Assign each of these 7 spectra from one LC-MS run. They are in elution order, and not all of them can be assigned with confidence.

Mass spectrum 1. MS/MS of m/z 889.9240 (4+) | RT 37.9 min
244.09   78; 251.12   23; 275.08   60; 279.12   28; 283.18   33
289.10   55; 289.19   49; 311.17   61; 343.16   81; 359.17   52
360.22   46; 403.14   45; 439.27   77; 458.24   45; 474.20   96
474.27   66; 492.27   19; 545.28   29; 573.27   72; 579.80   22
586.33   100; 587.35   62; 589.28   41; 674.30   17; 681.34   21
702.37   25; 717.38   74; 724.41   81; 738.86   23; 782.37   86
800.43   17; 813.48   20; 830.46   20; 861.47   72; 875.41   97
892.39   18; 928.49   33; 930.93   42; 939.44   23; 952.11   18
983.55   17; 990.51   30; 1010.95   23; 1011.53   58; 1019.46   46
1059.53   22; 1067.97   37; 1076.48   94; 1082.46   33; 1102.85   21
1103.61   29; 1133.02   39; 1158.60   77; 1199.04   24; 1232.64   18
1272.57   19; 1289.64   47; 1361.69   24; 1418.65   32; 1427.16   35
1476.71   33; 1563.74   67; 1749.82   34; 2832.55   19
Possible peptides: {"MVQDVKPGGVFMINC[Carbamidomethyl]QWSDEELEHHLNAAAK picked at isotope +3": "98%"}
Modifications: carbamidomethylation on C15
Theoretical neutral mass: 3552.6588 Da
Backbone bonds with an ion: 22 of 30
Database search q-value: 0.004
From protein: Pyruvate:ferredoxin oxidoreductase (nifJ, C7GD83)
Order taken from the database: M1-Q3, P7-V10, E21-L22, A29-K31
Peaks accounted for:
244.09   78 int(QD); 251.12   23 int(FM-CO); 275.08   60 int(NC[Carbamidomethyl]); 279.12   28 int(FM); 283.18   33 int(KPG)
289.10   55 int(C[Carbamidomethyl]Q); 289.19   49 y3; 311.17   61 int(PGGV); 343.16   81 int(VQD); 359.17   52 b3
360.22   46 y4; 403.14   45 int(NC[Carbamidomethyl]Q); 439.27   77 unknown; 458.24   45 int(PGGVF); 474.20   96 b4
474.27   66 y5; 492.27   19 unknown; 545.28   29 a5; 573.27   72 b5; 579.80   22 b11²⁺
586.33   100 unknown; 587.35   62 y6; 589.28   41 int(PGGVFM); 674.30   17 unknown; 681.34   21 y12²⁺
702.37   25 unknown; 717.38   74 unknown; 724.41   81 y7; 738.86   23 y13²⁺; 782.37   86 y14²⁺
800.43   17 unknown; 813.48   20 unknown; 830.46   20 unknown; 861.47   72 y8; 875.41   97 y15²⁺
892.39   18 unknown; 928.49   33 unknown; 930.93   42 y16-NH3²⁺; 939.44   23 y16²⁺; 952.11   18 unknown
983.55   17 unknown; 990.51   30 y9; 1010.95   23 y17-NH3²⁺; 1011.53   58 b10; 1019.46   46 y17²⁺
1059.53   22 unknown; 1067.97   37 y18-NH3²⁺; 1076.48   94 y18²⁺; 1082.46   33 unknown; 1102.85   21 unknown
1103.61   29 unknown; 1133.02   39 y19²⁺; 1158.60   77 b11; 1199.04   24 unknown; 1232.64   18 y11
1272.57   19 unknown; 1289.64   47 b12; 1361.69   24 y12; 1418.65   32 y25-NH3²⁺; 1427.16   35 y25²⁺
1476.71   33 y13; 1563.74   67 y14; 1749.82   34 y15; 2832.55   19 unknown

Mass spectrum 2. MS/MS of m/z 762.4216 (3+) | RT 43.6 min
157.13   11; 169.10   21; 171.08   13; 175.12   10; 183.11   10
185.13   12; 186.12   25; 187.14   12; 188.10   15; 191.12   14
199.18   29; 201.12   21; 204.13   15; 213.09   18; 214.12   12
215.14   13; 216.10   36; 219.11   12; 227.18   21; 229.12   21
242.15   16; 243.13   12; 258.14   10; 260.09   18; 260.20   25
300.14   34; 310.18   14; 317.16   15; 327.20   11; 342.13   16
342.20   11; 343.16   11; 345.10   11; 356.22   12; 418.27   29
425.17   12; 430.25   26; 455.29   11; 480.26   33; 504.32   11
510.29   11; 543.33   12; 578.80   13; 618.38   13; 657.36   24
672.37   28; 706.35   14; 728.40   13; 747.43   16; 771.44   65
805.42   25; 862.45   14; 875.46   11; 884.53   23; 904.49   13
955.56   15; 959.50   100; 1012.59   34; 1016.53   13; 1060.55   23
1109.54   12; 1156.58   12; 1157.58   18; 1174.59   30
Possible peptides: {"[Carbamidomethyl]-MKLIEVIAGVNTPDETVSAIK": "55%", "MK[Carbamidomethyl]LIEVIAGVNTPDETVSAIK": "15%"}
Same sequence; the site is what is uncertain.
Peaks accounted for (best match):
157.13   11 int(IA-CO); 169.10   21 unknown; 171.08   13 unknown; 175.12   10 unknown; 183.11   10 unknown
185.13   12 int(IA); 186.12   25 int(VN-CO); 187.14   12 unknown; 188.10   15 int(NT-CO); 191.12   14 unknown
199.18   29 int(LI-CO); 201.12   21 y4-NH3²⁺; 204.13   15 unknown; 213.09   18 int(PD); 214.12   12 int(VN)
215.14   13 int(IE-CO); 216.10   36 int(NT); 219.11   12 unknown; 227.18   21 int(LI); 229.12   21 int(EV)
242.15   16 int(IAG); 243.13   12 int(IE); 258.14   10 int(VSA); 260.09   18 unknown; 260.20   25 y2
300.14   34 b2-NH3; 310.18   14 unknown; 317.16   15 b2; 327.20   11 unknown; 342.13   16 int(PDE)
342.20   11 int(IEV); 343.16   11 unknown; 345.10   11 unknown; 356.22   12 int(LIE); 418.27   29 y4
425.17   12 unknown; 430.25   26 b3; 455.29   11 int(LIEV); 480.26   33 y9²⁺; 504.32   11 unknown
510.29   11 unknown; 543.33   12 b4; 578.80   13 y11-H2O²⁺; 618.38   13 y6; 657.36   24 unknown
672.37   28 b5; 706.35   14 unknown; 728.40   13 unknown; 747.43   16 y7; 771.44   65 b6
805.42   25 unknown; 862.45   14 y8; 875.46   11 unknown; 884.53   23 b7; 904.49   13 unknown
955.56   15 b8; 959.50   100 y9; 1012.59   34 b9; 1016.53   13 unknown; 1060.55   23 y10
1109.54   12 unknown; 1156.58   12 y11-H2O; 1157.58   18 y11-NH3; 1174.59   30 y11

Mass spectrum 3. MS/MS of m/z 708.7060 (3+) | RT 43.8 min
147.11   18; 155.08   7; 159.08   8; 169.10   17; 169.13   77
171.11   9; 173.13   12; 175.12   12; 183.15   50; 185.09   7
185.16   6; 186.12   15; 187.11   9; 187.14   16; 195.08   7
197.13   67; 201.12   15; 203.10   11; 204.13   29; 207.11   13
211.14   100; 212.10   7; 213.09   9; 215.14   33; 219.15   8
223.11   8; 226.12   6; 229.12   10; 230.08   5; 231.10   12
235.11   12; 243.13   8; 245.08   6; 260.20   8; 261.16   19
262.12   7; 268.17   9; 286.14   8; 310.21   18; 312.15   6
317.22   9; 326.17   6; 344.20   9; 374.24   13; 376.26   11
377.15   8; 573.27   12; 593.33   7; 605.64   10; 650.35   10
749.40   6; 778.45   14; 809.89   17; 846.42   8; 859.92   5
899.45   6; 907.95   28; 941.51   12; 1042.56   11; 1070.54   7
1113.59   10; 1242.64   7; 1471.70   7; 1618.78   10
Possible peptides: {"LPVPVFNDEATYKFEIGK[Carbamidomethyl]": "55%", "LPVPVFNDEATYK[Carbamidomethyl]FEIGK": "15%"}
Same sequence; the site is what is uncertain.
Peaks accounted for (best match):
147.11   18 unknown; 155.08   7 unknown; 159.08   8 unknown; 169.10   17 unknown; 169.13   77 unknown
171.11   9 unknown; 173.13   12 unknown; 175.12   12 unknown; 183.15   50 a2; 185.09   7 unknown
185.16   6 unknown; 186.12   15 y1-H2O; 187.11   9 y1-NH3; 187.14   16 unknown; 195.08   7 unknown
197.13   67 unknown; 201.12   15 unknown; 203.10   11 unknown; 204.13   29 y1; 207.11   13 unknown
211.14   100 b2; 212.10   7 unknown; 213.09   9 unknown; 215.14   33 unknown; 219.15   8 unknown
223.11   8 unknown; 226.12   6 unknown; 229.12   10 unknown; 230.08   5 unknown; 231.10   12 unknown
235.11   12 unknown; 243.13   8 unknown; 245.08   6 unknown; 260.20   8 unknown; 261.16   19 y2
262.12   7 unknown; 268.17   9 unknown; 286.14   8 unknown; 310.21   18 b3; 312.15   6 unknown
317.22   9 unknown; 326.17   6 unknown; 344.20   9 int(PVF); 374.24   13 y3; 376.26   11 unknown
377.15   8 int(FND); 573.27   12 int(PVFND); 593.33   7 unknown; 605.64   10 y15³⁺; 650.35   10 y5
749.40   6 unknown; 778.45   14 y6; 809.89   17 y13²⁺; 846.42   8 unknown; 859.92   5 unknown
899.45   6 unknown; 907.95   28 y15²⁺; 941.51   12 y7; 1042.56   11 y8; 1070.54   7 unknown
1113.59   10 y9; 1242.64   7 y10; 1471.70   7 y12; 1618.78   10 y13

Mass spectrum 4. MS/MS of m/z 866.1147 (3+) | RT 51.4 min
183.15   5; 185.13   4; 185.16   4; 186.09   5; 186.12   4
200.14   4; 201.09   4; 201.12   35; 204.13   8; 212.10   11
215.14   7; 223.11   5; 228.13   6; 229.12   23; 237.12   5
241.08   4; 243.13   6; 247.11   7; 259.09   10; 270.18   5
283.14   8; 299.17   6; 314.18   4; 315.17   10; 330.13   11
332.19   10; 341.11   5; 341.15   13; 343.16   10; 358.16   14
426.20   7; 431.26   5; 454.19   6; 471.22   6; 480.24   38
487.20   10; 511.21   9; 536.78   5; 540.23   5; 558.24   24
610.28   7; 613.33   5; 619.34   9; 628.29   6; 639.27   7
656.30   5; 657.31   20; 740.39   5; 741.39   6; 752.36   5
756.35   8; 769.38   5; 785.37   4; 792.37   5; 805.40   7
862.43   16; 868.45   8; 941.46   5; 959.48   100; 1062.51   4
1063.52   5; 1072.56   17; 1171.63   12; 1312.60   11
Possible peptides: {"DLEEAVQN[Deamidated]GGLQGIVLPGGESTVQGK": "75%", "DLEEAVQNGGLQ[Deamidated]GIVLPGGESTVQGK": "10%", "DLEEAVQNGGLQGIVLPGGESTVQGK picked at isotope +1": "5%"}
From protein: Pyridoxal 5'-phosphate synthase subunit PdxT (pdxT, C7GBJ8)
Peaks accounted for (best match):
183.15   5 unknown; 185.13   4 unknown; 185.16   4 unknown; 186.09   5 int(QG); 186.12   4 y2-H2O
200.14   4 int(VQ-CO); 201.09   4 int(EA); 201.12   35 a2; 204.13   8 y2; 212.10   11 int(PGG)
215.14   7 int(LE-CO); 223.11   5 unknown; 228.13   6 int(VQ); 229.12   23 b2; 237.12   5 unknown
241.08   4 int(EE-H2O); 243.13   6 int(LE); 247.11   7 unknown; 259.09   10 int(EE); 270.18   5 int(GIV)
283.14   8 unknown; 299.17   6 int(AVQ); 314.18   4 y3-H2O; 315.17   10 y3-NH3; 330.13   11 int(EEA)
332.19   10 y3; 341.11   5 unknown; 341.15   13 int(PGGE); 343.16   10 int(VQN[Deamidated]); 358.16   14 b3
426.20   7 unknown; 431.26   5 y4; 454.19   6 unknown; 471.22   6 unknown; 480.24   38 y10²⁺
487.20   10 b4; 511.21   9 unknown; 536.78   5 y11²⁺; 540.23   5 b5-H2O; 558.24   24 b5
610.28   7 unknown; 613.33   5 unknown; 619.34   9 y6; 628.29   6 unknown; 639.27   7 unknown
656.30   5 unknown; 657.31   20 b6; 740.39   5 unknown; 741.39   6 unknown; 752.36   5 unknown
756.35   8 unknown; 769.38   5 unknown; 785.37   4 b7; 792.37   5 unknown; 805.40   7 y8
862.43   16 y9; 868.45   8 unknown; 941.46   5 y10-H2O; 959.48   100 y10; 1062.51   4 unknown
1063.52   5 unknown; 1072.56   17 y11; 1171.63   12 y12; 1312.60   11 b13

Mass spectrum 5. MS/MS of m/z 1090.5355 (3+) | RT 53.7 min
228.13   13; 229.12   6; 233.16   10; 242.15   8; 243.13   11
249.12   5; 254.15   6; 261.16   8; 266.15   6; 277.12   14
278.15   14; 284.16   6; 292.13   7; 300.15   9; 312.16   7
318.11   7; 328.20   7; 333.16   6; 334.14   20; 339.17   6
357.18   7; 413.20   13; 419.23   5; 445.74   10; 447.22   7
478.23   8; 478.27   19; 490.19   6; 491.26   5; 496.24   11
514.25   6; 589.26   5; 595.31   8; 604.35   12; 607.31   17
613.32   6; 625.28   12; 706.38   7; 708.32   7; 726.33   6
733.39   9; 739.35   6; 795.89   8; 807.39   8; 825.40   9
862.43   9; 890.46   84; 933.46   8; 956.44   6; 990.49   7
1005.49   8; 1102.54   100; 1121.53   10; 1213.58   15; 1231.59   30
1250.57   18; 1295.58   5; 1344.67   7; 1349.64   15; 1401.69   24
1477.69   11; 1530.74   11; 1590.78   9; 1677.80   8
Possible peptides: {"AKQYLEEAGMEVQLFEGIEPDPSVETVMK picked at isotope +2": "99%"}
Modifications: none
Theoretical neutral mass: 3266.5727 Da
Backbone bonds with an ion: 23 of 28
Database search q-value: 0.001
From protein: Alcohol dehydrogenase, iron-dependent (adhE, C7GES6)
Order taken from the database: A1-Q3, P22-S23, T26-V27, M28-K29
Peaks accounted for:
228.13   13 int(VQ); 229.12   6 int(EV); 233.16   10 int(LF-CO); 242.15   8 int(QL); 243.13   11 int(LE)
249.12   5 int(FE-CO); 254.15   6 unknown; 261.16   8 int(LF); 266.15   6 int(PSV-H2O); 277.12   14 int(FE)
278.15   14 y2; 284.16   6 int(PSV); 292.13   7 int(QY); 300.15   9 int(EGI); 312.16   7 unknown
318.11   7 int(GME); 328.20   7 b3; 333.16   6 unknown; 334.14   20 int(FEG); 339.17   6 int(EVQ-H2O)
357.18   7 int(EVQ); 413.20   13 int(PSVE); 419.23   5 unknown; 445.74   10 y8²⁺; 447.22   7 int(LFEG)
478.23   8 unknown; 478.27   19 y4; 490.19   6 unknown; 491.26   5 b4; 496.24   11 int(PDPSV)
514.25   6 int(PSVET); 589.26   5 unknown; 595.31   8 unknown; 604.35   12 b5; 607.31   17 y5
613.32   6 int(PSVETV); 625.28   12 int(PDPSVE); 706.38   7 y6; 708.32   7 unknown; 726.33   6 unknown
733.39   9 b6; 739.35   6 b13²⁺; 795.89   8 b14²⁺; 807.39   8 unknown; 825.40   9 unknown
862.43   9 b7; 890.46   84 y8; 933.46   8 b8; 956.44   6 unknown; 990.49   7 b9
1005.49   8 y9; 1102.54   100 y10; 1121.53   10 b10; 1213.58   15 y11-H2O; 1231.59   30 y11
1250.57   18 b11; 1295.58   5 unknown; 1344.67   7 y12; 1349.64   15 b12; 1401.69   24 y13
1477.69   11 b13; 1530.74   11 y14; 1590.78   9 b14; 1677.80   8 y15

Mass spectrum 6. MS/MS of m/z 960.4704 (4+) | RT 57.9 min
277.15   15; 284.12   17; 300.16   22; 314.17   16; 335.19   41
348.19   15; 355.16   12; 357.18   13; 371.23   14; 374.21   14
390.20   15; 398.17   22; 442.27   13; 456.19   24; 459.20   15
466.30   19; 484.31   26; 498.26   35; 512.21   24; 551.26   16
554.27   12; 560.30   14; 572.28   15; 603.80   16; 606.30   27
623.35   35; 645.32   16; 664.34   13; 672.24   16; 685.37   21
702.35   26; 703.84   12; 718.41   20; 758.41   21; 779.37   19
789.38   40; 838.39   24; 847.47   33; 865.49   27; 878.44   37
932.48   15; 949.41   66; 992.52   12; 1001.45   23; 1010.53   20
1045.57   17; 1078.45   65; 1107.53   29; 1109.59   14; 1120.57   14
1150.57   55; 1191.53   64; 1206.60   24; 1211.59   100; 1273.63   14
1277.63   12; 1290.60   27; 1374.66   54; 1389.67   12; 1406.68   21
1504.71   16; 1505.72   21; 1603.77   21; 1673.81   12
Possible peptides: {"EIKIYAFPDANNC[Carbamidomethyl]PWGDLKVDVVLEC[Carbamidomethyl]SGFYTSK picked at isotope +3": "95%"}
Modifications: carbamidomethylation on C13 and carbamidomethylation on C26
Theoretical neutral mass: 3834.8273 Da
Backbone bonds with an ion: 17 of 32
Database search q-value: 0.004
From protein: Glyceraldehyde-3-phosphate dehydrogenase (gap, C7GDN3)
Order taken from the database: E1-K3, Y5-A6, P8-C13, P14-K19, T31-K33
Peaks accounted for:
277.15   15 int(IY); 284.12   17 int(PDA); 300.16   22 unknown; 314.17   16 int(VDV); 335.19   41 y3
348.19   15 int(IYA); 355.16   12 unknown; 357.18   13 unknown; 371.23   14 b3; 374.21   14 unknown
390.20   15 unknown; 398.17   22 int(PDAN); 442.27   13 int(KVDV); 456.19   24 int(PWGD); 459.20   15 unknown
466.30   19 b4-H2O; 484.31   26 b4; 498.26   35 y4; 512.21   24 int(PDANN); 551.26   16 unknown
554.27   12 unknown; 560.30   14 unknown; 572.28   15 unknown; 603.80   16 unknown; 606.30   27 unknown
623.35   35 unknown; 645.32   16 y5; 664.34   13 unknown; 672.24   16 int(PDANNC[Carbamidomethyl]); 685.37   21 unknown
702.35   26 y6; 703.84   12 unknown; 718.41   20 b6; 758.41   21 unknown; 779.37   19 unknown
789.38   40 y7; 838.39   24 unknown; 847.47   33 b7-H2O; 865.49   27 b7; 878.44   37 unknown
932.48   15 unknown; 949.41   66 y8; 992.52   12 unknown; 1001.45   23 unknown; 1010.53   20 unknown
1045.57   17 unknown; 1078.45   65 y9; 1107.53   29 unknown; 1109.59   14 unknown; 1120.57   14 unknown
1150.57   55 y20²⁺; 1191.53   64 y10; 1206.60   24 unknown; 1211.59   100 unknown; 1273.63   14 b22²⁺
1277.63   12 unknown; 1290.60   27 y11; 1374.66   54 unknown; 1389.67   12 y12; 1406.68   21 unknown
1504.71   16 y13; 1505.72   21 y13 isotope; 1603.77   21 y14; 1673.81   12 unknown

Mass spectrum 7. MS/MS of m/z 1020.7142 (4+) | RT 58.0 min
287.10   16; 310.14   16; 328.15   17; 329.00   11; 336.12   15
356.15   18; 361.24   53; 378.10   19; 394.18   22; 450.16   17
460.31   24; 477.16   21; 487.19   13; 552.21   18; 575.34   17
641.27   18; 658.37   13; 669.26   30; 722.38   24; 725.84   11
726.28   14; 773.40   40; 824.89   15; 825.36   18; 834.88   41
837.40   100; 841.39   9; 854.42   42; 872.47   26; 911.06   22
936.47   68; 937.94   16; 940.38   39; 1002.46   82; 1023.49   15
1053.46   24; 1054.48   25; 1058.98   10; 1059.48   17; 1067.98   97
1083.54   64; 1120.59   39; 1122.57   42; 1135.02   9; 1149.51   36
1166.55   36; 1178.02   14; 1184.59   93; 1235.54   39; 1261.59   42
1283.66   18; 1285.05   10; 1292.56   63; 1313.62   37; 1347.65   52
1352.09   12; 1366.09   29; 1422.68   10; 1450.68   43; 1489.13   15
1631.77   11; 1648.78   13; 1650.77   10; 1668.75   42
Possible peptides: {"LC[Carbamidomethyl]EEHGVDLIFHPTPEEMYGDNFYTFVDM[Oxidation]DVLTK picked at isotope +2": "99%"}
Modifications: carbamidomethylation on C2 and oxidation on M29
Theoretical neutral mass: 4076.8158 Da
Backbone bonds with an ion: 25 of 33
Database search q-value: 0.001
From protein: Pantothenate synthetase (panC, C7GCJ0)
Order taken from the database: L1-H5, P13-T14, P15-E16, L32-K34
Peaks accounted for:
287.10   16 int(GDN); 310.14   16 int(TPE-H2O); 328.15   17 int(TPE); 329.00   11 unknown; 336.12   15 int(YGD)
356.15   18 int(PEE); 361.24   53 y3; 378.10   19 int(DM[Oxidation]D); 394.18   22 unknown; 450.16   17 int(YGDN)
460.31   24 y4; 477.16   21 int(VDM[Oxidation]D); 487.19   13 int(PEEM); 552.21   18 unknown; 575.34   17 y5
641.27   18 a5; 658.37   13 y6-CH4SO; 669.26   30 b5; 722.38   24 y6; 725.84   11 b12²⁺
726.28   14 b6; 773.40   40 y7-CH4SO; 824.89   15 b14²⁺; 825.36   18 b7; 834.88   41 unknown
837.40   100 y7; 841.39   9 unknown; 854.42   42 unknown; 872.47   26 y8-CH4SO; 911.06   22 b23³⁺
936.47   68 y8; 937.94   16 b16²⁺; 940.38   39 b8; 1002.46   82 b17²⁺; 1023.49   15 unknown
1053.46   24 b9; 1054.48   25 b9 isotope; 1058.98   10 b18-H2O²⁺; 1059.48   17 b18-H2O²⁺ isotope; 1067.98   97 b18²⁺
1083.54   64 y9; 1120.59   39 y10-CH4SO; 1122.57   42 unknown; 1135.02   9 unknown; 1149.51   36 b19²⁺
1166.55   36 b10; 1178.02   14 b20²⁺; 1184.59   93 y10; 1235.54   39 b21²⁺; 1261.59   42 unknown
1283.66   18 unknown; 1285.05   10 unknown; 1292.56   63 b22²⁺; 1313.62   37 b11; 1347.65   52 y11
1352.09   12 unknown; 1366.09   29 b23²⁺; 1422.68   10 a12; 1450.68   43 b12; 1489.13   15 b25-H2O²⁺
1631.77   11 unknown; 1648.78   13 b14; 1650.77   10 unknown; 1668.75   42 unknown

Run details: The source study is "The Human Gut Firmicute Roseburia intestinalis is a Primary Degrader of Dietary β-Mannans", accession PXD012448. Sample: Roseburia intestinalis L1-82. Conditions of this sample: strain: L1-82; genome: PRJNA30005; medium: YCFA with 0.5% glucose; time: mid-exponential phase. Protein digestion was performed with trypsin. Fragmentation by HCD; spectra measured on Q Exactive.